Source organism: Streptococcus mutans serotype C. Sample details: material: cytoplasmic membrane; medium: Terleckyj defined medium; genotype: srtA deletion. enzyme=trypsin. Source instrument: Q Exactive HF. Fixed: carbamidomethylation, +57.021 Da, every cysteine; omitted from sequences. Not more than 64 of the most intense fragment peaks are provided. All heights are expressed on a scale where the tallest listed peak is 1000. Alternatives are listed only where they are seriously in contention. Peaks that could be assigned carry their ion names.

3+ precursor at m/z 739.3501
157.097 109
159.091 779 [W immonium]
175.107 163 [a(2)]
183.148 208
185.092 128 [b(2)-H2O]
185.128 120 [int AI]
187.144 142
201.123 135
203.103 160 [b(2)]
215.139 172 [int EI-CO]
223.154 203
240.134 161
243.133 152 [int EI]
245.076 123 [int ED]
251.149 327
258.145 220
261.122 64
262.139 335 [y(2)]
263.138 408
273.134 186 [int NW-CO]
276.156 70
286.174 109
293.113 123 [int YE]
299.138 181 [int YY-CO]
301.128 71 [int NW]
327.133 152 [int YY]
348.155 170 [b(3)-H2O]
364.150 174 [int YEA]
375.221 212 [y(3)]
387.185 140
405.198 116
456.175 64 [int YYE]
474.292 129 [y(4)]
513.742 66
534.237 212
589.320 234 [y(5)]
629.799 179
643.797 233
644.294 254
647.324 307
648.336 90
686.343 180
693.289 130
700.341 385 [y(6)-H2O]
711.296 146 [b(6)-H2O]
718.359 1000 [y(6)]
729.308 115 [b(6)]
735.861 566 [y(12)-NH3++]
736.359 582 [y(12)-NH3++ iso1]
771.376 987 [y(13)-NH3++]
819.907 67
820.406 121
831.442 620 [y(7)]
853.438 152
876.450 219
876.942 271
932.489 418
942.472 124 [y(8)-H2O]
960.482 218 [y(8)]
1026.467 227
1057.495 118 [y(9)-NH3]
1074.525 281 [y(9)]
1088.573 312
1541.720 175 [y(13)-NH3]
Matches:
1. TTYYEAINWNEIEDVIDK (prob. 0.99)
Modified residues: none
Chemical formula: C100H146N22O35
Calculated monoisotopic mass: 2215.0321 Da
Intensity explained: 61%
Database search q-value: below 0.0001
From protein: Ribonucleoside-diphosphate reductase subunit beta (nrdF, A0AAX1K4Q9)
Order not fixed by the main ion series: Y3-A6, I7-W9, D17-K18
Likely co-fragmented peptide: HLEFFNTHPYIAAPILGVTLALEEEK [z=4] - 251.149 (b(2)), 276.156 (y(2)), 405.198 (y(3)), 534.237 (y(4)), 647.324 (y(5)), 932.489 (y(8)), 1088.573 (y(10))